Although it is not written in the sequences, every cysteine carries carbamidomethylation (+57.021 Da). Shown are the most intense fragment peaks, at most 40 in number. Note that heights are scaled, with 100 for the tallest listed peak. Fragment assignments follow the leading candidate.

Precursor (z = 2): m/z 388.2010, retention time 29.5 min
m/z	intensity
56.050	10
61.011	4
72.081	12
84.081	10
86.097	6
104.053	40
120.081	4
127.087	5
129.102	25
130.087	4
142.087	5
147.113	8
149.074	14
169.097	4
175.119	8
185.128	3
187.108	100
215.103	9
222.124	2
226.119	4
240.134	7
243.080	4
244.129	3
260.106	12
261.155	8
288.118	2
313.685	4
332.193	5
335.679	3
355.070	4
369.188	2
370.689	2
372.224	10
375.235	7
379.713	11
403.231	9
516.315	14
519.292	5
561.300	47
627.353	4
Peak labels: y1 (175.119); y3 (375.235); y5 (561.300); b2 (215.103); a2 (187.108); a3 (244.129); int. GET (288.118); immonium V (72.081)
Proposed sequence: DVGETVR - 0.70

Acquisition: Taxon: Pseudomonas aeruginosa PAO1. The sample: strain: PAO1; material: cell lysate; medium: iron-starvation medium. Digestion: trypsin. MS/MS acquired on Q Exactive.